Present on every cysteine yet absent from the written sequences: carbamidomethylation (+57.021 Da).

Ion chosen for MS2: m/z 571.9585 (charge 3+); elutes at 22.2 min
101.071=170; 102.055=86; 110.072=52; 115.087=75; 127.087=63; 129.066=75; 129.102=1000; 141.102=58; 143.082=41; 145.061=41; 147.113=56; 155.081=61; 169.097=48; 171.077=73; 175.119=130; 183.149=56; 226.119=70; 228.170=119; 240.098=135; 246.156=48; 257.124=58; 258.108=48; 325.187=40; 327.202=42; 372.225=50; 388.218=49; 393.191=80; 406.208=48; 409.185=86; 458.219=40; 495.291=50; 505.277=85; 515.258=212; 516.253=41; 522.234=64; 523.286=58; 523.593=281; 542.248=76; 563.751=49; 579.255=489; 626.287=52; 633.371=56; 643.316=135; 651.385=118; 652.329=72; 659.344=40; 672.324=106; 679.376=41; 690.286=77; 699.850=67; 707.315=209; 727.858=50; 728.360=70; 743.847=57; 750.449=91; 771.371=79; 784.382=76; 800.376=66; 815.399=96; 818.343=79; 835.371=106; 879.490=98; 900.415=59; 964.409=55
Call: VKPAGPTVEQQGEM(ox)AR (prob. 0.99)
Error: +1.2 ppm
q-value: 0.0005
Taxon: Homo sapiens
Neutral mass: 1712.854 Da
Cleavage: one end was not made by the enzyme
Ion assignments:
101.071	imm Q
102.055	imm E
175.119	y1
226.119	int. PAG
228.170	b2
246.156	y2
393.191	y3
409.185	y7-H2O^2
515.258	y5-CH4SO
522.234	y4
523.286	int. PAGPTV
579.255	y5
633.371	b7-H2O
643.316	y6-CH4SO
651.385	b7
652.329	b13-H2O^2
690.286	y6-NH3
707.315	y6
743.847	y14^2
750.449	b8
771.371	y7-CH4SO
818.343	y7-NH3
835.371	y7
879.490	b9
900.415	y8-CH4SO
964.409	y8

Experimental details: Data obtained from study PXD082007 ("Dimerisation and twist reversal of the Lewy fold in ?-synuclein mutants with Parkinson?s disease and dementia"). The sample under study is from Homo sapiens. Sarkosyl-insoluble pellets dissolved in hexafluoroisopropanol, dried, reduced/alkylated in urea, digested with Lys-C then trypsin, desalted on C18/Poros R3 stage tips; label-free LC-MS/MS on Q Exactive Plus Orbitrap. Protease for the digest: trypsin. Precursor fragmentation: HCD.